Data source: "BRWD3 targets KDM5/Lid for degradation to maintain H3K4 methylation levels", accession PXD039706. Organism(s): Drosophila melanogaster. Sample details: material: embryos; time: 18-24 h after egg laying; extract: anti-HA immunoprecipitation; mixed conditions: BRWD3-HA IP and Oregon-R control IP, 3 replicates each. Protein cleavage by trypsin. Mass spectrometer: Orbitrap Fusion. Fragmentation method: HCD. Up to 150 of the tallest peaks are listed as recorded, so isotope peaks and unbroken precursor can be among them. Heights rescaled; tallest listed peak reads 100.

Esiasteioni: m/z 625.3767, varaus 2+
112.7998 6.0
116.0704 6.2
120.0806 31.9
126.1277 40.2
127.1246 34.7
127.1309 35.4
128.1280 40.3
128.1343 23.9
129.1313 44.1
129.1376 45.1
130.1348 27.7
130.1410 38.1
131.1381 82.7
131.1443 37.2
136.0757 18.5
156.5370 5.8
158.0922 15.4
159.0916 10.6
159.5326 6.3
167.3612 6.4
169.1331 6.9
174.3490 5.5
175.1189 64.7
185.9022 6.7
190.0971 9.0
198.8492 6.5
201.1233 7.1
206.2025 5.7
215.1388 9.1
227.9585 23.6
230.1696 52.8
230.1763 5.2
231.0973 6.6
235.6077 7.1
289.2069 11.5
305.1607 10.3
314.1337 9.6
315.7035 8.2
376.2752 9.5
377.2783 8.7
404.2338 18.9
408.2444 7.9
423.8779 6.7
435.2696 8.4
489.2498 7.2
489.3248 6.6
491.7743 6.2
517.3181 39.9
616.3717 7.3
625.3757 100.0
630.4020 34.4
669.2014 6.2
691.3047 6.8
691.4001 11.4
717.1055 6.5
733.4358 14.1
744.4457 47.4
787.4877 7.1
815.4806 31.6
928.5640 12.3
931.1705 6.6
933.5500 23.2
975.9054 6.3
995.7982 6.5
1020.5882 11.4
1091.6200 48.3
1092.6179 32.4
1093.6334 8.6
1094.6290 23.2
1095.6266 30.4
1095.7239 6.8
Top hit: (tmt)-SSLINALFR
Est. probability: 99%
Modified residues: a TMT 6/10/11-plex tag on the N-terminus | Molecular formula: C54[13C]4H97N14[15N]O15 | Precursor error: -0.4 ppm | Bonds covered: 8 of 8 | Neutral mass: 1248.739 Da | Stretches of unproven order: none
Fragment assignments: 625.3757 = parent^2, 131.1381 = reporter, 175.1189 = y1, 230.1696 = tag ion, 744.4457 = b5, 129.1376 = reporter, 129.1313 = reporter, 128.1280 = reporter, 126.1277 = reporter, 517.3181 = b3, 130.1410 = reporter, 131.1443 = reporter, 127.1309 = reporter, 127.1246 = reporter, 630.4020 = b4, 120.0806 = Imm-F, 815.4806 = b6, 130.1348 = reporter, 128.1343 = reporter, 933.5500 = y8, 404.2338 = b2, 158.0922 = y1-NH3, 733.4358 = y6, 928.5640 = b7, 289.2069 = a1, 305.1607 = y2-NH3, 435.2696 = y3, 616.3717 = parent-H2O^2, 201.1233 = SL internal, 787.4877 = a6, 489.3248 = a3